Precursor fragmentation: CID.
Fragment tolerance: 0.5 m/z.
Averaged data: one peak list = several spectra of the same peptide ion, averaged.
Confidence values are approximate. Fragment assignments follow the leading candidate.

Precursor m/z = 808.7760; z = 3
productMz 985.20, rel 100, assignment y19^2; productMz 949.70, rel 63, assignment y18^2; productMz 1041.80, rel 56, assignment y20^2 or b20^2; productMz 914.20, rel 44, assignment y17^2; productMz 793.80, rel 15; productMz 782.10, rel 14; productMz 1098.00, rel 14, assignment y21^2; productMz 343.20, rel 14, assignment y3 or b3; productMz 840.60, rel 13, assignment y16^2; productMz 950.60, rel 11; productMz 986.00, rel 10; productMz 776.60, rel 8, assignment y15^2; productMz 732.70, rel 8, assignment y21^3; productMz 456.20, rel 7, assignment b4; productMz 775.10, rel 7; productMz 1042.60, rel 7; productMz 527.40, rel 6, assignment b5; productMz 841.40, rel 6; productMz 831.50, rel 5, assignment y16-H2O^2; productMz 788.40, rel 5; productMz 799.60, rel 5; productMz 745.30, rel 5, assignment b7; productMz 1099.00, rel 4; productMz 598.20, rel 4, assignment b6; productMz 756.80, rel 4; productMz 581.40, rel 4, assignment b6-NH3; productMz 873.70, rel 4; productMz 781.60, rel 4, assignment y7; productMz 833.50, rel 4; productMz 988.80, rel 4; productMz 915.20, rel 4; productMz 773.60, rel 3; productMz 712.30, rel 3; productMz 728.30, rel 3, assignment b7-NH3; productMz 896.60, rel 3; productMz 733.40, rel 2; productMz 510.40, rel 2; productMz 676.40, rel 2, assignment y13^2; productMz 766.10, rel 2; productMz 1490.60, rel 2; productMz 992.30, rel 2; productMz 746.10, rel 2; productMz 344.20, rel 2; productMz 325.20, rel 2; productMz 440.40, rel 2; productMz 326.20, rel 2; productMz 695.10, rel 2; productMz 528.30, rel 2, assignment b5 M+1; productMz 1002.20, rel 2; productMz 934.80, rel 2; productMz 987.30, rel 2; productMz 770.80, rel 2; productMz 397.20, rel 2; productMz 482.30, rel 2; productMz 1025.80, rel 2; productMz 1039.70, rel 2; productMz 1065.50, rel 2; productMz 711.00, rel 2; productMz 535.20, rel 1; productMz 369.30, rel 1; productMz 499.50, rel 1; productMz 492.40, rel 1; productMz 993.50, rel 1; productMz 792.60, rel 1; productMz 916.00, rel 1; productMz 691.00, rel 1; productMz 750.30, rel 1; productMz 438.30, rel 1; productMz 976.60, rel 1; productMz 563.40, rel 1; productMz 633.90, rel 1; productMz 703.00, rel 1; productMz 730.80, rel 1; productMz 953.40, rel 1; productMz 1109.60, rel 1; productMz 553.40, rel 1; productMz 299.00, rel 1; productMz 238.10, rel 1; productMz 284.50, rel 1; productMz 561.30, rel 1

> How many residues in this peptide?
23 residues in total.

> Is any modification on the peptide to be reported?
No modifications to list.

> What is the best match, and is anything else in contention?
NDLLAAFQEADSILAAVNKPPVK 0.99

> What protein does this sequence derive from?
Ribosome quality control complex subunit 2 (mtr1, Q9USN8), residues 265 to 287.

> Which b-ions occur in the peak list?
b4, b5, b6 and b7.

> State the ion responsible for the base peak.
It is y19^2 at m/z 985.20: the last 19 residues (AAFQEADSILAAVNKPPVK), charge 2+.

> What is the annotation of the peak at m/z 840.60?
Assignment for m/z 840.60: y16^2, i.e. the last 16 residues (QEADSILAAVNKPPVK), charge 2+.